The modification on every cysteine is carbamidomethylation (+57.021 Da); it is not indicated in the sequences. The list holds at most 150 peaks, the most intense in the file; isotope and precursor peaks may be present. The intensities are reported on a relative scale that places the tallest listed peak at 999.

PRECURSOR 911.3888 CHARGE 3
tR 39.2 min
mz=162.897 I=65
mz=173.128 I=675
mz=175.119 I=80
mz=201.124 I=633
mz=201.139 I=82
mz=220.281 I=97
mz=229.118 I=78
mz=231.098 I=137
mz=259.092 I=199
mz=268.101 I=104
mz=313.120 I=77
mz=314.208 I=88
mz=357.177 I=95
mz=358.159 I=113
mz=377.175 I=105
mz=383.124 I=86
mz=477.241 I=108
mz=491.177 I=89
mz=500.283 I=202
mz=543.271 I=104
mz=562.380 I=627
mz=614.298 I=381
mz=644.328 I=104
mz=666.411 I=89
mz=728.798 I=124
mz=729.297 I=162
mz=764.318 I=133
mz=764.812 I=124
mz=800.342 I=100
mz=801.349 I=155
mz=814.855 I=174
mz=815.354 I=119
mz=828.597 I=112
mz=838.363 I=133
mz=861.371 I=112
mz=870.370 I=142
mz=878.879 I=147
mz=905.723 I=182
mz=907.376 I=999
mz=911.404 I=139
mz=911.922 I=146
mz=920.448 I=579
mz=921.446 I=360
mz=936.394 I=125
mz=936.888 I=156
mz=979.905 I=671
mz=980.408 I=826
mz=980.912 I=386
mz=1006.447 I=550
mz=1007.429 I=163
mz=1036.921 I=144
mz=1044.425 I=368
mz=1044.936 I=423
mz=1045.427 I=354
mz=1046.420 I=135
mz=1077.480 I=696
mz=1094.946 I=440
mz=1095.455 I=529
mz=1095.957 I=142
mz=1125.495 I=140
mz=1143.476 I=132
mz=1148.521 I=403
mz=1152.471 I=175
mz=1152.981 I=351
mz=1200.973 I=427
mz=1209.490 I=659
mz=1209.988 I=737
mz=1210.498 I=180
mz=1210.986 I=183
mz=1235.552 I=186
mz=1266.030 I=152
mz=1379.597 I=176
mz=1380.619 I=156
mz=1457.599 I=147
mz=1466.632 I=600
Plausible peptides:
  SLLDNTESDQTADTDASESHHSTNR as its M+1 isotope 0.70
  SLLDN(+0.98)TESDQTADTDASESHHSTNR 0.20
Organism: Homo sapiens
Measured neutral mass: 2731.145 Da (M+1 peak)
Fragment annotation under the best match: a2+ 173.128, y1+ 175.119, b2+ 201.124, int LD 229.118, int TE 231.098, b3+ 314.208, y4+ 477.241, b5+ 543.271, y5+ 614.298, b6+ 644.328, y13++ 728.798, y13++ 13C 729.297, y14++ 764.318, y15++ 814.855, y15++ 13C 815.354, y16-NH3++ 870.370, y16++ 878.879, y17++ 936.394, y17++ 13C 936.888, y18++ 979.905, y18++ 13C 980.408, y18++ 13C2 980.912, y19++ 1044.425, y20++ 1094.946, y20++ 13C 1095.455, y20++ 13C2 1095.957, y10+ 1125.495, y21-NH3++ 1143.476, y22-NH3++ 1200.973, y22++ 1209.490, y22++ 13C 1209.988, y22++ 13C2 1210.498, y23++ 1266.030

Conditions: Source organism: Homo sapiens. Recorded for this sample: strain: NB4; material: cells; medium: RPMI-1640; method: label-free nanoLC-MS/MS, Q Exactive, Top10 HCD. For these spectra the fragmentation method was HCD.